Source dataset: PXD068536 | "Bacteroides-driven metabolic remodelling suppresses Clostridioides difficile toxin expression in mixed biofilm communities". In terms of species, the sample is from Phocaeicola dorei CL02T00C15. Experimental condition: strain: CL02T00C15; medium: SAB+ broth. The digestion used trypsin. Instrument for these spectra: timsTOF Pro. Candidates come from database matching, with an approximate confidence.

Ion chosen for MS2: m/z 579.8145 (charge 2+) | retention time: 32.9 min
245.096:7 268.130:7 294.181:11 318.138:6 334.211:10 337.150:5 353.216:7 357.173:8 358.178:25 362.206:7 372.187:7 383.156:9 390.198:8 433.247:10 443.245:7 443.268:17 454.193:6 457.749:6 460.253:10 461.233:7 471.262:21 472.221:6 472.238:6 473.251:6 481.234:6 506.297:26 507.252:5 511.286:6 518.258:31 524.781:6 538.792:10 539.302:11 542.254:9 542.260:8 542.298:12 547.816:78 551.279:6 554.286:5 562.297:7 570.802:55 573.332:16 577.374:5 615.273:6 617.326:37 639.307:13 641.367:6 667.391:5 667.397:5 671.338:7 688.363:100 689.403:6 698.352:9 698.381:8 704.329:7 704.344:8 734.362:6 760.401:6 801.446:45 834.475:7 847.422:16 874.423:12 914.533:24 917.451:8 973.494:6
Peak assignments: y7+ 688.363, prec-CH4SO++ 547.816, prec-H2O++ 570.802, y8+ 801.446, y6+ 617.326, y5+ 518.258, y10++ 506.297, b3+ 358.178, y9+ 914.533, b4+ 471.262, a4+ 443.268, b5+ 542.298, b3-CH4SO+ 294.181, b7+ 698.381, y3+ 390.198, y7-NH3+ 671.338, b2+ 245.096, y3-H2O+ 372.187, b9-CH4SO+ 834.475, y4+ 461.233, b6+ 641.367, b6-CH4SO+ 577.374
Call: M(ox)PLIAVGAENK
Confidence: very strong
Precursor error: +2.6 ppm | Share of listed intensity explained: 63% | Backbone bonds with an ion: 8 of 10 | Precursor neutral mass: 1157.614 Da | Order taken from the database: E9-K11